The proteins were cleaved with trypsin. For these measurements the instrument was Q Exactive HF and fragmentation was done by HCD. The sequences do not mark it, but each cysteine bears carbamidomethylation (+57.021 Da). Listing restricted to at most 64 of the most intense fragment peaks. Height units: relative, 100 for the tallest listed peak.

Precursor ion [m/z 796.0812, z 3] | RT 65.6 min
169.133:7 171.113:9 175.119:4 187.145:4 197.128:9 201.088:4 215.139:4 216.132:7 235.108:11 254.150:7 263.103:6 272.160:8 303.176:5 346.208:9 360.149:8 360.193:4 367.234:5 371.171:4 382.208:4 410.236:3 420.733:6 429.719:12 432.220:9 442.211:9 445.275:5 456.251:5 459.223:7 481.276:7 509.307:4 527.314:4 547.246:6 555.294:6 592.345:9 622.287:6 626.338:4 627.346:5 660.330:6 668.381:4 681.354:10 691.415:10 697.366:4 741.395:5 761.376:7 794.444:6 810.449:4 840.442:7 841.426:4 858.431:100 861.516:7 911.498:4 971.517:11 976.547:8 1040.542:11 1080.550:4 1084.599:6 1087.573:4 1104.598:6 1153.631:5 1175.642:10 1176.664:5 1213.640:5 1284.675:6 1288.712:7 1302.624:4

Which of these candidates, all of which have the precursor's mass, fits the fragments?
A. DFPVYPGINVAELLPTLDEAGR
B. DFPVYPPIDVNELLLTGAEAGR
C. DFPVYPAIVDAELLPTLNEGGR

Choice A, DFPVYPGINVAELLPTLDEAGR. The b and y ions that match come to 16 for A, 7 for B and 5 for C.

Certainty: near certain, 99%
Interpreted peaks: 169.133: int(PV-CO), 171.113: int(GI), 175.119: y1, 187.145: int(TL-CO), 197.128: int(PV), 201.088: int(AE), 215.139: int(TL), 235.108: a2, 263.103: b2, 303.176: y3, 360.193: int(PVY), 382.208: int(PGIN), 429.719: y8²⁺, 432.220: y4, 459.223: b4, 481.276: int(PGINV), 547.246: y5, 622.287: b5, 627.346: int(PVYPGI), 660.330: y6, 761.376: y7, 858.431: y8, 971.517: y9, 1084.599: y10, 1213.640: y11, 1284.675: y12, 1302.624: b12